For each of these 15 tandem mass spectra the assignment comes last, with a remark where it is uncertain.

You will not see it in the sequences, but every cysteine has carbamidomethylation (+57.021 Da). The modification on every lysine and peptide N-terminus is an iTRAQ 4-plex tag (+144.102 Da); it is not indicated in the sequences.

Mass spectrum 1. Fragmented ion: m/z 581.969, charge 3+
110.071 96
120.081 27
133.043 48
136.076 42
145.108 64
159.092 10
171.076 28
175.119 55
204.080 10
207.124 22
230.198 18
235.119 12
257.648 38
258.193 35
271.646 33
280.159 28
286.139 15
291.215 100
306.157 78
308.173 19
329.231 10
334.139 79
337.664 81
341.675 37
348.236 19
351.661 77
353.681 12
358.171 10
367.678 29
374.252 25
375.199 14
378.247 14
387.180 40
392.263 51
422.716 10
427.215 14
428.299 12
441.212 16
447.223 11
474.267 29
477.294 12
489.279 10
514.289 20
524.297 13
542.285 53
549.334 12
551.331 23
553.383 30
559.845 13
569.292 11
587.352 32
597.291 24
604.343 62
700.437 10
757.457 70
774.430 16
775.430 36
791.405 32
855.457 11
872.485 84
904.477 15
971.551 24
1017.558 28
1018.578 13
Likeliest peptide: YPHCAVN(deam)GLLVAER (0.99)
Modified residues: deamidation on N7
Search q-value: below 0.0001
Peak labels: imm. H at 110.071, imm. C(cam) at 133.043, imm. Y at 136.076, cleaved tag at 145.108, y1+ at 175.119, b3++ at 271.646, internal AVN(deam) at 286.139, b1+ at 308.173, b4++ at 351.661, y3-NH3+ at 358.171, y3+ at 375.199, b5++ at 387.180, y4+ at 474.267, a3+ at 514.289, b3+ at 542.285, y5+ at 587.352, y6+ at 700.437, y7+ at 757.457, y8-NH3+ at 855.457, y8+ at 872.485, y9+ at 971.551

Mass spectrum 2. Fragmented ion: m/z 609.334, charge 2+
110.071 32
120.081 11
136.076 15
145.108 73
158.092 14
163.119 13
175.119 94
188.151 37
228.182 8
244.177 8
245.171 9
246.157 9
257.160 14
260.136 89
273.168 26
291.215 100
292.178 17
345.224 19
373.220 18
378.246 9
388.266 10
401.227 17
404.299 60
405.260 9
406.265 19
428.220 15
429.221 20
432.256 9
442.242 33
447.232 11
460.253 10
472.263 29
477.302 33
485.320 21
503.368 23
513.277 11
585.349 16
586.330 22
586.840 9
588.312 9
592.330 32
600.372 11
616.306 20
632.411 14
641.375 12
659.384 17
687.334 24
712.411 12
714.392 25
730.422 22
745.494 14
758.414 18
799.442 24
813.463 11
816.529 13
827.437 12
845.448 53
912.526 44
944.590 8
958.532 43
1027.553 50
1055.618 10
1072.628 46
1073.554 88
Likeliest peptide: DLS(fo)AGAVSAVR (0.30); alternatively other (0.70)
Peak labels: cleaved tag at 145.108, y1-NH3+ at 158.092, y1+ at 175.119, y2-NH3+ at 257.160, b1+ at 260.136, y3+ at 345.224, b2+ at 373.220, y4+ at 432.256, a3+ at 460.253, a5+ at 588.312, b5+ at 616.306, y7-H2O+ at 641.375, y7+ at 659.384, y8-H2O+ at 712.411, y8+ at 730.422, y9-H2O+ at 827.437, y9+ at 845.448, y10+ at 958.532

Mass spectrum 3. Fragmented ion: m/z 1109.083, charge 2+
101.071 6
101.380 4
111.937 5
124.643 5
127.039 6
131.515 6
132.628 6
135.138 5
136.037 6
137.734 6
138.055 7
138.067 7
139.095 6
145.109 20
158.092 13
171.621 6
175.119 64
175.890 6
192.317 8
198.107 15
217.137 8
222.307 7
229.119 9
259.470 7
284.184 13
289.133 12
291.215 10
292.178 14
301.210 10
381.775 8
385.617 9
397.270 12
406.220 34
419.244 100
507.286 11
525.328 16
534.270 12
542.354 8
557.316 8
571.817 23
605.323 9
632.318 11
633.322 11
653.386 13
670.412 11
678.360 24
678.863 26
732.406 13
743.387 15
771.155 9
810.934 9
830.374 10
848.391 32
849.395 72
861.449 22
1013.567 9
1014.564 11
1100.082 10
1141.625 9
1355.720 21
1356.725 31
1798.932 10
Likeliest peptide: RLQQTQNQVDEVVDIMR via the M+1 peak (0.99)
Modified residues: only the fixed ones
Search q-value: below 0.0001
Organism: Mus musculus
Peak labels: imm. Q at 101.071, cleaved tag at 145.109, y1-NH3+ at 158.092, y1+ at 175.119, internal EV at 229.119, y2-NH3+ at 289.133, b1+ at 301.210, b2-NH3+ at 397.270, y3+ at 419.244, b3-NH3+ at 525.328, y4+ at 534.270, b3+ at 542.354, b4-NH3+ at 653.386, b4+ at 670.412, b10++ at 678.360, b10++ M+1 at 678.863, y6+ at 732.406, y7+ at 861.449, b7+ at 1013.567, b7+ M+1 at 1014.564, b8+ at 1141.625, b10+ at 1355.720, b10+ M+1 at 1356.725

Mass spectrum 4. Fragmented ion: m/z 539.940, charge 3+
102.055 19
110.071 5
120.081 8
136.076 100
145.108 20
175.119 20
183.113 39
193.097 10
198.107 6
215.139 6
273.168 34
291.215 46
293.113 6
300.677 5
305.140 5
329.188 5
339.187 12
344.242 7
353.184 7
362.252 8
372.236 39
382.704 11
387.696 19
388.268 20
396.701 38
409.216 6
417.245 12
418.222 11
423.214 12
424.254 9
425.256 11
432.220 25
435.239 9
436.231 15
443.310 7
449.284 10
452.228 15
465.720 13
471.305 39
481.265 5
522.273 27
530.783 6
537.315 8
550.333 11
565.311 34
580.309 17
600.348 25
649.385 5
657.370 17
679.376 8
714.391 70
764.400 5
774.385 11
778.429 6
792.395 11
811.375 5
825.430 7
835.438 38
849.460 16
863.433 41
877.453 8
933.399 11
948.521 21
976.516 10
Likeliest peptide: QYPYN(deam)NLYLER (0.30); alternatively other (0.70)
Peak labels: imm. E at 102.055, imm. Y at 136.076, cleaved tag at 145.108, y1+ at 175.119, b1+ at 273.168, y3+ at 417.245, b2-H2O+ at 418.222, b2+ at 436.231, y4+ at 580.309, b5+ at 811.375

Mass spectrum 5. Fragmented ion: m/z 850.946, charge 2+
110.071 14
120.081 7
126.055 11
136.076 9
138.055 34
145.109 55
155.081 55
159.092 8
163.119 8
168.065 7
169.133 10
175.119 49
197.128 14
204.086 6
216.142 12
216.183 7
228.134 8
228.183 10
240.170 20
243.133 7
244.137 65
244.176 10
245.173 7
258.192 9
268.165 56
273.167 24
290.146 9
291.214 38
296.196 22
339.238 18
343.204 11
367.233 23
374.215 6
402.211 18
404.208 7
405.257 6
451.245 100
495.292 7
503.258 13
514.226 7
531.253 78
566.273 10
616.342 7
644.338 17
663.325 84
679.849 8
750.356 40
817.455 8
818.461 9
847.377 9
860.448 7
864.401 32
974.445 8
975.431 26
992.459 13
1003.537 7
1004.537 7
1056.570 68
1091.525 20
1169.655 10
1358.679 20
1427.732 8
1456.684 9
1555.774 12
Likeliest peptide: QEEIPVVIAASEDR via the M+1 peak (0.90)
Modified residues: only the fixed ones
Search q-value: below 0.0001
Organism: Mus musculus
Peak labels: cleaved tag at 145.109, y1+ at 175.119, a1+ at 245.173, b1+ at 273.167, y2+ at 290.146, internal PVV at 296.196, a2+ at 374.215, b2+ at 402.211, a3+ at 503.258, b3-NH3+ at 514.226, b3+ at 531.253, a4+ at 616.342, b4+ at 644.338, y8+ at 860.448, y10+ at 1056.570, y11+ at 1169.655, y13+ at 1427.732

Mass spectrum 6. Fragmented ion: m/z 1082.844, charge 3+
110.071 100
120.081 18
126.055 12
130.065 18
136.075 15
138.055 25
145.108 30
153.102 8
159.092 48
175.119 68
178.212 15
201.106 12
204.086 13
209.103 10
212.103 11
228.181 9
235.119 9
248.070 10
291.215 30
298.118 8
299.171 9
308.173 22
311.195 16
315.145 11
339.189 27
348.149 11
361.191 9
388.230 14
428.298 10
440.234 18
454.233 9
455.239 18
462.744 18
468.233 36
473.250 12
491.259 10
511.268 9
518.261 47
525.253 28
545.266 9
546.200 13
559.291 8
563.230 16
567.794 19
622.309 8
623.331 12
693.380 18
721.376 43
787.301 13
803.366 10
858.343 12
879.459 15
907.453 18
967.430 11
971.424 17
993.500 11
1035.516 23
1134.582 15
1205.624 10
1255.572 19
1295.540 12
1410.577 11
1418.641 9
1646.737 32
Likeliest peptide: GHEGPVWQVAWAHPMYGNILASCSYDR via the M+1 peak (0.99)
Modified residues: only the fixed ones
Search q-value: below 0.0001
Organism: Mus musculus
Peak labels: imm. H at 110.071, imm. Y at 136.075, cleaved tag at 145.108, imm. W at 159.092, y1+ at 175.119, internal AH at 209.103, internal HP at 235.119, internal SC at 248.070, internal QVA at 299.171, a2+ at 311.195, internal WQ at 315.145, b2+ at 339.189, b6++ at 361.191, a3+ at 440.234, b7++ at 454.233, b3+ at 468.233, internal PVWQ at 511.268, b8++ at 518.261, b4+ at 525.253, internal PMYGN at 563.230, b9++ at 567.794, b5+ at 622.309, a6+ at 693.380, b6+ at 721.376, y6+ at 787.301, y7+ at 858.343, a7+ at 879.459, b7+ at 907.453, y8+ at 971.424, b8+ at 1035.516, b9+ at 1134.582, b10+ at 1205.624, y11+ at 1255.572, y12+ at 1418.641, y14+ at 1646.737

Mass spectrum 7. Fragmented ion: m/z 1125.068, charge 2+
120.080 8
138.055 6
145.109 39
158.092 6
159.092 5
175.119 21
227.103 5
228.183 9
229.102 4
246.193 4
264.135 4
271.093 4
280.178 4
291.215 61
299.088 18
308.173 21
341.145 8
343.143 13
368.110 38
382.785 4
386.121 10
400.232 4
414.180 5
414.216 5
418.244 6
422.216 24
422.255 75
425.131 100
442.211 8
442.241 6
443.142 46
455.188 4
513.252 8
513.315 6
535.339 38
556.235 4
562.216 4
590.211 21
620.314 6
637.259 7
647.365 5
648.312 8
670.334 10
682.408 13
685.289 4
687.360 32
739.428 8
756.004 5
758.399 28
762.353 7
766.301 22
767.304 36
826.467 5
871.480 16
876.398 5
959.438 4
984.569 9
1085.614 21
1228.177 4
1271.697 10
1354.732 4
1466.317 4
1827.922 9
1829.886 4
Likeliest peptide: YNPENNTWTLIAPMNVAR via the M+1 peak (0.99)
Modified residues: only the fixed ones
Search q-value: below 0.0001
Organism: Mus musculus
Peak labels: cleaved tag at 145.109, y1-NH3+ at 158.092, imm. W at 159.092, y1+ at 175.119, a1+ at 280.178, b1+ at 308.173, internal NPE at 341.145, internal PMN at 343.143, internal APMN at 414.180, b2+ at 422.216, internal PMNV at 442.211, y4-NH3+ at 442.241, internal NPEN at 455.188, internal PMNVA at 513.252, internal PENNT at 556.235, a4+ at 620.314, b4+ at 648.312, y6-NH3+ at 670.334, y6+ at 687.360, y7+ at 758.399, b5+ at 762.353, y8+ at 871.480, b6+ at 876.398, b7-H2O+ at 959.438, y9+ at 984.569, y10+ at 1085.614, y11+ at 1271.697, y12-H2O+ at 1354.732

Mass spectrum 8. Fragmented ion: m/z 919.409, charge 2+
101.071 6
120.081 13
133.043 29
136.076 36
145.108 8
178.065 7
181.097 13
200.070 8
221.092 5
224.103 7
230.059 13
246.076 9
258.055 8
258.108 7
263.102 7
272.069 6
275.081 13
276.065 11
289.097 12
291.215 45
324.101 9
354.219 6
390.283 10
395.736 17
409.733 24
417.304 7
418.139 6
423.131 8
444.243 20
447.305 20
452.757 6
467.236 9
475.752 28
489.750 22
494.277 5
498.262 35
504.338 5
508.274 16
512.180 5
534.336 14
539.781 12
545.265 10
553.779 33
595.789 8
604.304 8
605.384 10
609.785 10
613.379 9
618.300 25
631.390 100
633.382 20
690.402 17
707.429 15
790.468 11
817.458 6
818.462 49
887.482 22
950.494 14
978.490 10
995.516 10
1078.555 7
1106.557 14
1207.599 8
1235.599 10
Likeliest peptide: KSEGQCQEYCNF (0.99)
Modified residues: only the fixed ones
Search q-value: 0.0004
Organism: Mus musculus
Peak labels: imm. Q at 101.071, imm. F at 120.081, imm. C(cam) at 133.043, imm. Y at 136.076, cleaved tag at 145.108, y2-NH3+ at 263.102, b1+ at 417.304, internal CQE at 418.139, y3-NH3+ at 423.131, b6++ at 489.750, b2+ at 504.338, b7-NH3++ at 545.265, b7++ at 553.779, a3+ at 605.384, b8-NH3++ at 609.785, b8++ at 618.300, b3+ at 633.382, b4+ at 690.402, a5+ at 790.468, b5+ at 818.462, a6+ at 950.494, b6+ at 978.490, a7+ at 1078.555, b7+ at 1106.557, a8+ at 1207.599, b8+ at 1235.599

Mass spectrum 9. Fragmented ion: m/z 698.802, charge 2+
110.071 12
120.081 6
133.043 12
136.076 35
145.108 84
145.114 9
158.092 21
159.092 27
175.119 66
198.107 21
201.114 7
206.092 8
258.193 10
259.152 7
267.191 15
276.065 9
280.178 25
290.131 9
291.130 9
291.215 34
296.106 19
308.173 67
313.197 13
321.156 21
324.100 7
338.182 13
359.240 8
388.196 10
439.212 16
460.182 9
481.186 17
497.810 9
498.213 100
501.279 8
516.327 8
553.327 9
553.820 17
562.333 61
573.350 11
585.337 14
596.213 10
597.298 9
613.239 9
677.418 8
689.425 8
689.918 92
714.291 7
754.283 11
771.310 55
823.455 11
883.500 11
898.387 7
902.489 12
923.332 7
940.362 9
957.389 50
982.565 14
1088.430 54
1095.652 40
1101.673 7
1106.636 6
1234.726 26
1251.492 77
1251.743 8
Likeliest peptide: YMWGTDCYR via the M+1 peak (0.99)
Modified residues: only the fixed ones
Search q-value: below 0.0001
Organism: Mus musculus
Peak labels: imm. C(cam) at 133.043, imm. Y at 136.076, cleaved tag at 145.108, y1-NH3+ at 158.092, imm. W at 159.092, y1+ at 175.119, internal DC at 276.065, a1+ at 280.178, internal CY-CO at 296.106, b1+ at 308.173, y2-NH3+ at 321.156, internal CY at 324.100, y2+ at 338.182, b2+ at 439.212, internal WGTD at 460.182, y3-NH3+ at 481.186, y3+ at 498.213, y4-NH3+ at 596.213, a3+ at 597.298, y4+ at 613.239, y5+ at 714.291, y6-NH3+ at 754.283, y6+ at 771.310, b6+ at 898.387, y7-NH3+ at 940.362, y7+ at 957.389, y8+ at 1088.430

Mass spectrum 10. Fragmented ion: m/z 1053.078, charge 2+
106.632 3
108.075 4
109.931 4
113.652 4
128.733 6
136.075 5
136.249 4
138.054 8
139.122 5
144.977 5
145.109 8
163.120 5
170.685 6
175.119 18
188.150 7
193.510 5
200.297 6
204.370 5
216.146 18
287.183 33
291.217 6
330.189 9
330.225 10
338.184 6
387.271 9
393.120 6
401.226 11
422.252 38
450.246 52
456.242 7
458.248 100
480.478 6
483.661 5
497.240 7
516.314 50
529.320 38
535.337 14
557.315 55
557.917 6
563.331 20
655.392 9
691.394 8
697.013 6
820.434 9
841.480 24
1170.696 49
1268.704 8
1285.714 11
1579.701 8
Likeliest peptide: AAYLQEN(deam)GKPLDEVLR (0.90)
Modified residues: deamidation on N7
Organism: Mus musculus
Peak labels: imm. Y at 136.075, cleaved tag at 145.109, y1+ at 175.119, a1+ at 188.150, b1+ at 216.146, b2+ at 287.183, internal GK at 330.225, y3+ at 387.271, a3+ at 422.252, b3+ at 450.246, y4+ at 516.314, a4+ at 535.337, b4+ at 563.331, b5+ at 691.394, b6+ at 820.434, y7+ at 841.480, y9+ at 1170.696, y10-NH3+ at 1268.704, y10+ at 1285.714

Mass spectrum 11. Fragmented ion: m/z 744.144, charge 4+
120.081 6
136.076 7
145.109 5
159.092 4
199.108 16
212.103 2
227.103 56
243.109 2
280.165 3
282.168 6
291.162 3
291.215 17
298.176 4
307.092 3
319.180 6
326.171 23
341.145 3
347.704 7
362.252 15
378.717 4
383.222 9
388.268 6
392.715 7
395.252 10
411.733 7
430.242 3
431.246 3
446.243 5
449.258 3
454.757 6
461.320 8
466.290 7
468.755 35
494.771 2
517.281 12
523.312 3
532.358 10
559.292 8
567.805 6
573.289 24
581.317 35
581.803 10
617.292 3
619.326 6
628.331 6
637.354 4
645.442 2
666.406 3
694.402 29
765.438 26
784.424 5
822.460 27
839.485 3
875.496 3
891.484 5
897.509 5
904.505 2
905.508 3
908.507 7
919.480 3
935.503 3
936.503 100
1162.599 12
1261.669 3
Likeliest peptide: QIHNFISTSTFSQYTVVDDIAVAK via the M+1 peak (0.85); alternatively other (0.15)
Modified residues: only the fixed ones
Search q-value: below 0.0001
Organism: Mus musculus
Peak labels: imm. F at 120.081, imm. Y at 136.076, cleaved tag at 145.109, y1+ at 291.215, b4++ at 319.180, y2+ at 362.252, b5++ at 392.715, b6++ at 449.258, y3+ at 461.320, b3+ at 523.312, y4+ at 532.358, b10-H2O++ at 628.331, b4+ at 637.354, y5+ at 645.442, b5+ at 784.424, y7+ at 875.496, b6+ at 897.509

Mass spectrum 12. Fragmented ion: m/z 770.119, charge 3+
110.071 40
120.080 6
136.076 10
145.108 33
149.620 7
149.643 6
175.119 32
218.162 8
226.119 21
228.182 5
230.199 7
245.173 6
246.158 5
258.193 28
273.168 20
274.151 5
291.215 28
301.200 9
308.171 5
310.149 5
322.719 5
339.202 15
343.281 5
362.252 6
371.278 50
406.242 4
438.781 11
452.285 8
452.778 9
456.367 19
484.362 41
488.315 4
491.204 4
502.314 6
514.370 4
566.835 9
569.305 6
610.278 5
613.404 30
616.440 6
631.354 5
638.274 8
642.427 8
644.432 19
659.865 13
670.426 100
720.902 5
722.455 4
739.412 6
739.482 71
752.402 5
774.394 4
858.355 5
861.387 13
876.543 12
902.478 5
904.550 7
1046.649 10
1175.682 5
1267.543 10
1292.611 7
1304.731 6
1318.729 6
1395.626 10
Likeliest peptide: QVKPYVEEGLHPQIIIR via the M+1 peak (0.99)
Modified residues: only the fixed ones
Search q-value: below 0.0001
Organism: Mus musculus
Peak labels: imm. H at 110.071, imm. Y at 136.076, cleaved tag at 145.108, y1+ at 175.119, a1+ at 245.173, b1+ at 273.168, internal GLH at 308.171, b3++ at 322.719, internal PQI at 339.202, internal PQII at 452.285, b5++ at 452.778, b6++ at 502.314, y4+ at 514.370, b7++ at 566.835, a3+ at 616.440, b8++ at 631.354, y5+ at 642.427, b3+ at 644.432, b9++ at 659.865, y6-NH3+ at 722.455, y6+ at 739.482, y7+ at 876.543, b5+ at 904.550, y9+ at 1046.649, y10+ at 1175.682, y11+ at 1304.731, b9+ at 1318.729

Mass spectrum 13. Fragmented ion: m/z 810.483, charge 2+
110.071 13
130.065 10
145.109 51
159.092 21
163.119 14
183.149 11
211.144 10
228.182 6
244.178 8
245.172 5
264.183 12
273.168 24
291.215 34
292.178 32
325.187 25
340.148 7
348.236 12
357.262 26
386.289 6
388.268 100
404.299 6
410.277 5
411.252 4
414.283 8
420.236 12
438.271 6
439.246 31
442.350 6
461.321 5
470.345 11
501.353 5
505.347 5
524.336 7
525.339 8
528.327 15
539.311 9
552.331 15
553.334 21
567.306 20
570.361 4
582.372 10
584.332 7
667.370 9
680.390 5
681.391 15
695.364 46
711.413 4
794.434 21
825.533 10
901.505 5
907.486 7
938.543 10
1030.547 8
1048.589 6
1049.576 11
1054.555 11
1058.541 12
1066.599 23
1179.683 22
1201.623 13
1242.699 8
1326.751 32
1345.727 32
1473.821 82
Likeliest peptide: QFFQVPLNIPK via the M+1 peak (0.99)
Modified residues: only the fixed ones
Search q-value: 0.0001
Organism: Mus musculus
Peak labels: cleaved tag at 145.109, a1+ at 245.172, b1+ at 273.168, y1+ at 291.215, internal QVP at 325.187, y2+ at 388.268, b2+ at 420.236, internal QVPL at 438.271, y3+ at 501.353, a3+ at 539.311, b3+ at 567.306, a4+ at 667.370, b4+ at 695.364, b5+ at 794.434, y6+ at 825.533

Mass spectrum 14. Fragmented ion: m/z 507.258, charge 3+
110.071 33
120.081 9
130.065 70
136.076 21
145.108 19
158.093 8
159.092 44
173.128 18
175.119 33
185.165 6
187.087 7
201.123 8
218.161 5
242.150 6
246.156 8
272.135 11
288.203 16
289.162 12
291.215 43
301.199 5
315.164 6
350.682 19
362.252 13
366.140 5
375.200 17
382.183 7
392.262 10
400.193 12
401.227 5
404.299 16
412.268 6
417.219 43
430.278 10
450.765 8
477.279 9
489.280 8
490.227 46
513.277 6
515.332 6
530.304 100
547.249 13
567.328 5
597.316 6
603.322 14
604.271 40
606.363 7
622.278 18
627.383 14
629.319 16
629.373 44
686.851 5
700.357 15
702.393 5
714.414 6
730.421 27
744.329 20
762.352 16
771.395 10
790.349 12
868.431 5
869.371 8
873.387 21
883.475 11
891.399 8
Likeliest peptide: TEN(deam)GGWTVIQNR (0.99)
Modified residues: deamidation on N3
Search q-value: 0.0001
Organism: Mus musculus
Peak labels: cleaved tag at 145.108, y1-NH3+ at 158.093, imm. W at 159.092, internal TV-CO at 173.128, y1+ at 175.119, internal TV at 201.123, a1+ at 218.161, internal IQ at 242.150, b1+ at 246.156, y2-NH3+ at 272.135, y2+ at 289.162, b2+ at 375.200, y3-NH3+ at 400.193, y3+ at 417.219, b3+ at 490.227, y4-NH3+ at 513.277, y4+ at 530.304, b4+ at 547.249, b5+ at 604.271, y5+ at 629.373, y6+ at 730.421, a6+ at 762.352, b6+ at 790.349, b7-H2O+ at 873.387, b7+ at 891.399

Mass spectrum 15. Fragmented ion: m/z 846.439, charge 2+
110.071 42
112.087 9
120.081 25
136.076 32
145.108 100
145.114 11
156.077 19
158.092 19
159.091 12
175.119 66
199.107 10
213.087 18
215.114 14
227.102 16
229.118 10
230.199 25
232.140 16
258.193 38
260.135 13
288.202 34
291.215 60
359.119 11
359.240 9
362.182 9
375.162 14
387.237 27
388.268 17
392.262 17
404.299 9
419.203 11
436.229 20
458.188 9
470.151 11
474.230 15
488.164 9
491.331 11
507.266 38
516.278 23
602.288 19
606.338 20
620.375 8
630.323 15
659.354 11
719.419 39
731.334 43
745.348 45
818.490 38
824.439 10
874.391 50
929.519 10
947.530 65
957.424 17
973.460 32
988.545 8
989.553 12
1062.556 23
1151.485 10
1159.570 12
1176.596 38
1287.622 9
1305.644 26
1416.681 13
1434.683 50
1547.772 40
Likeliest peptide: IEENDEVLVAGFGR (0.99)
Modified residues: only the fixed ones
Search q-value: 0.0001
Organism: Mus musculus
Peak labels: imm. R-NH3 at 112.087, imm. F at 120.081, cleaved tag at 145.108, y1-NH3+ at 158.092, y1+ at 175.119, y2-NH3+ at 215.114, internal EV at 229.118, a1+ at 230.199, y2+ at 232.140, b1+ at 258.193, internal END at 359.119, a2+ at 359.240, y3-NH3+ at 362.182, b2+ at 387.237, y4-NH3+ at 419.203, y4+ at 436.229, internal NDEV at 458.188, internal EEND at 488.164, y5+ at 507.266, b3+ at 516.278, y6+ at 606.338, b4+ at 630.323, y7+ at 719.419, b5+ at 745.348, y8+ at 818.490, b6+ at 874.391, y9-H2O+ at 929.519, y9+ at 947.530, b7+ at 973.460, y10+ at 1062.556, y11-NH3+ at 1159.570, y11+ at 1176.596, y12-H2O+ at 1287.622, y12+ at 1305.644, y13-H2O+ at 1416.681, y13+ at 1434.683

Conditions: The sample analysed here came from Mus musculus. Proteins were proteolysed with trypsin. The mass spectrometer was Q Exactive.